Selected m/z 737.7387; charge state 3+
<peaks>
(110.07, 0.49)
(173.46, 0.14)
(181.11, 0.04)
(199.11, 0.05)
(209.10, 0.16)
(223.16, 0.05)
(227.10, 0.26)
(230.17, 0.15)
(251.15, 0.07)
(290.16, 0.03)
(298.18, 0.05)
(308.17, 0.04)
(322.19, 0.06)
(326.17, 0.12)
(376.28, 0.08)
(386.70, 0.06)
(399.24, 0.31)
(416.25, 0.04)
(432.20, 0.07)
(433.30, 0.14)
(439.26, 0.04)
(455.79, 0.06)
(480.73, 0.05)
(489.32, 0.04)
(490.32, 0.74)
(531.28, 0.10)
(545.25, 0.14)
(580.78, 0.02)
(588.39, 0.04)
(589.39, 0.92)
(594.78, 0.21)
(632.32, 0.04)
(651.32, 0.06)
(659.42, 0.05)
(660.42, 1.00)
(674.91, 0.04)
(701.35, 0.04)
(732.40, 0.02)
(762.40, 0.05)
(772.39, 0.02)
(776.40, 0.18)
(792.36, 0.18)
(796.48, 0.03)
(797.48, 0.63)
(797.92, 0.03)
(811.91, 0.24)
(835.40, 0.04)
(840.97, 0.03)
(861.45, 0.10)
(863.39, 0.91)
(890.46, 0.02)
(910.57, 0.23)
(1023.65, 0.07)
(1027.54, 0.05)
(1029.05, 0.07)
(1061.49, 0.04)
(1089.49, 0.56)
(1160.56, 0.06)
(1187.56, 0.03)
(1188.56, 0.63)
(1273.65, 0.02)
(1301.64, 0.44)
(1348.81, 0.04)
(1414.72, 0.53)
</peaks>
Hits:
1) [TMT6plex]-WDTC[Carbamidomethyl]APEVILHAVGGK[TMT6plex] | high
Modifications: a TMT 6/10/11-plex tag on the N-terminus, carbamidomethylation on C4 and a TMT 6/10/11-plex tag on K16
Calculated mass: 2210.1924 Da
Precursor mass error: +0.9 ppm
Intensity explained: 88%
Cleavages seen: 14 of 15
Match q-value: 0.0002
Protein: 3'(2'),5'-bisphosphate nucleotidase 1 (BPNT1, O95861)
Neutral mass: 2210.194 Da
Order not shown by the fragments: P6-E7
Labelled peaks: 376.28 y1, 433.30 y2, 490.32 y3, 589.39 y4, 660.42 y5, 797.48 y6, 399.24 y6(2+), 910.57 y7, 455.79 y7(2+), 1023.65 y8, 1348.81 y11, 674.91 y11(2+), 840.97 y14(2+), 416.25 b1, 531.28 b2, 632.32 b3, 792.36 b4, 863.39 b5, 1089.49 b7, 1188.56 b8, 1301.64 b9, 1414.72 b10, 776.40 b11(2+), 811.91 b12(2+), 861.45 b13(2+), 835.40 a5, 1061.49 a7, 1160.56 a8, 1273.65 a9, 181.11 internal HA-CO, 199.11 internal PE-CO, 209.10 internal HA, 223.16 internal LH-CO, 227.10 internal PE, 251.15 internal LH, 308.17 internal HAV, 322.19 internal LHA, 326.17 internal PEV, 439.26 internal PEVI, 110.07 imm H, 230.17 cleaved tag

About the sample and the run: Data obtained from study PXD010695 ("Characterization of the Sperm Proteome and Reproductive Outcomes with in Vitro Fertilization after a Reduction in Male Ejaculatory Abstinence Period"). The material is from Homo sapiens. Sample details: material: sperm from semen; clinical group: normal. The protease here was trypsin. Mass spectrometer Orbitrap Fusion, fragmentation HCD.